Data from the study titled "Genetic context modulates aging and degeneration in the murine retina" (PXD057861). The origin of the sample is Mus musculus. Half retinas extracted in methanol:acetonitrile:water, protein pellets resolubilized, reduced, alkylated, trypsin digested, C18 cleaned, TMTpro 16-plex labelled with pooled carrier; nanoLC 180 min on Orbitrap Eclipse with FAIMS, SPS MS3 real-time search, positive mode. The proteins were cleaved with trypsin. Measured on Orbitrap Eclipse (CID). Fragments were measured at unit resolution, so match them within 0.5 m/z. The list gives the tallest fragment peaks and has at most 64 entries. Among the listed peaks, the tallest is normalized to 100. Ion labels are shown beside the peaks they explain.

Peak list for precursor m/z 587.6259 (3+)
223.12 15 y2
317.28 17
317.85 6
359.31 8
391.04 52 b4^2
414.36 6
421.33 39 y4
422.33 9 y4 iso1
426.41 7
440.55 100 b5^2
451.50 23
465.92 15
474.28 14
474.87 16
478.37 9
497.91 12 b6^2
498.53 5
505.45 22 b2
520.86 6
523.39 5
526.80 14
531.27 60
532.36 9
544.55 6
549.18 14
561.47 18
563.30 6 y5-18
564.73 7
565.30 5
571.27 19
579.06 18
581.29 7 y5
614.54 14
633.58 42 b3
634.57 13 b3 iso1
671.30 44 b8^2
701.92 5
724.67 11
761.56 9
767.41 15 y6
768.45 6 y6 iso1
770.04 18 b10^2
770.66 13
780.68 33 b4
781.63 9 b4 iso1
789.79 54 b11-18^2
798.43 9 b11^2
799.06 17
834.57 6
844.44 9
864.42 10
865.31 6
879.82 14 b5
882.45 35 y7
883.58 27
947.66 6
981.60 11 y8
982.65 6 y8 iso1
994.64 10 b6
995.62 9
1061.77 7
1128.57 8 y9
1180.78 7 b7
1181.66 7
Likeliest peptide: (tmtpro)-SIQFVDWC(cam)PTGF
Confidence in the match: 99%
Cleavages seen: 9 of 11 | Observed mass: 1759.856 Da | Specificity: one end was not made by the enzyme